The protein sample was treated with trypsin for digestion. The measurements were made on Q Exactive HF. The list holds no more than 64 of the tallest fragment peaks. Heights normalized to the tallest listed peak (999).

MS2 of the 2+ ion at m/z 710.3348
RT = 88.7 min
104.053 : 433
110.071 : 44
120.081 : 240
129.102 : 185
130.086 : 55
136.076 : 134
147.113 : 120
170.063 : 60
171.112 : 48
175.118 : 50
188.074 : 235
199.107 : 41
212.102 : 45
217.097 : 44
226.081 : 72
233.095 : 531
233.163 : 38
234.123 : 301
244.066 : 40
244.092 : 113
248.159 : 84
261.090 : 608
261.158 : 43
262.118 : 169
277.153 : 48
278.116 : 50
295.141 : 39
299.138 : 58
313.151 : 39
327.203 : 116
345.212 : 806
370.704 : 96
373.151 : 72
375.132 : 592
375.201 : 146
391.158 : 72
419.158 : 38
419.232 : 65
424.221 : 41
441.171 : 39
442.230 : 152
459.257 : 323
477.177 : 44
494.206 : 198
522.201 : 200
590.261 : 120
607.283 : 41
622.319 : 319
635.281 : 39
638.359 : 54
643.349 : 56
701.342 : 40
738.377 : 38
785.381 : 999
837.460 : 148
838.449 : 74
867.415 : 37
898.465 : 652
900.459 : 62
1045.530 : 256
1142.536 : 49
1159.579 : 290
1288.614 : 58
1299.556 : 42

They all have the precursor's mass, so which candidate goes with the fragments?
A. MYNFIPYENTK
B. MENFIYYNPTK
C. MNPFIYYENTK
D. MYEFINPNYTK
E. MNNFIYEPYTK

Answer: B
Totals of matched b and y ions: 3 for A, 14 for B, 3 for C, 4 for D and 3 for E.

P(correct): 0.99
What each peak is: M immonium = 104.053 | F immonium = 120.081 | y_1-H2O = 129.102 | y_1-NH3 = 130.086 | Y immonium = 136.076 | y_1 = 147.113 | internal PT-CO = 171.112 | internal PT = 199.107 | internal NP = 212.102 | internal EN-H2O = 226.081 | a_2 = 233.095 | internal FI-CO = 233.163 | internal NF-CO = 234.123 | internal EN = 244.092 | y_2 = 248.159 | b_2 = 261.090 | internal FI = 261.158 | internal NF = 262.118 | internal IY = 277.153 | internal NPT-H2O = 295.141 | internal NPT = 313.151 | y_3-H2O = 327.203 | y_3 = 345.212 | internal ENF-H2O = 373.151 | b_3 = 375.132 | internal NFI = 375.201 | internal ENF = 391.158 | internal FIY = 424.221 | y_4-NH3 = 442.230 | y_4 = 459.257 | a_4 = 494.206 | b_4 = 522.201 | y_5 = 622.319 | b_5 = 635.281 | y_6 = 785.381 | y_7 = 898.465 | y_8 = 1045.530 | y_9-NH3 = 1142.536 | y_9 = 1159.579 | y_10 = 1288.614